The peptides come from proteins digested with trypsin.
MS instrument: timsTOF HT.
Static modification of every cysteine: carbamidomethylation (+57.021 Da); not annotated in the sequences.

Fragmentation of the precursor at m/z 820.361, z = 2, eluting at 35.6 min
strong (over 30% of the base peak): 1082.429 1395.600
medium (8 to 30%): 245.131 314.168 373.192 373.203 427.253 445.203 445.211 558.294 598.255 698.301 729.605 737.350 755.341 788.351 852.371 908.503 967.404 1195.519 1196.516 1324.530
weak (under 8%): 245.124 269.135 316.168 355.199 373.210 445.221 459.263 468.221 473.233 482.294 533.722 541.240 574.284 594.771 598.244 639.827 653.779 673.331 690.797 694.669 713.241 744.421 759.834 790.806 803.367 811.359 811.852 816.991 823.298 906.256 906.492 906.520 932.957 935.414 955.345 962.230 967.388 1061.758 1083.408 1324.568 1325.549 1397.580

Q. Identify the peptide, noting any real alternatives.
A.
* MIAEIDDDYSNPEK 0.99

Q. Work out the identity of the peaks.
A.
245.131	b2
316.168	b3
355.199	y3-H2O
373.210	y3
427.253	IAEI internal
445.211	b4
558.294	b5
574.284	y5
598.255	y10++
653.779	y11-H2O++
673.331	b6
698.301	y12++
737.350	y6
788.351	b7
811.359	p-H2O++
811.852	p-NH3++
852.371	y7
967.404	y8
1082.429	y9
1195.519	y10
1196.516	y10 isotope
1324.568	y11
1395.600	y12

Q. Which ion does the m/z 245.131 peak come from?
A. m/z 245.131 is assigned as b2, that is, the first 2 residues (MI), charge 1+.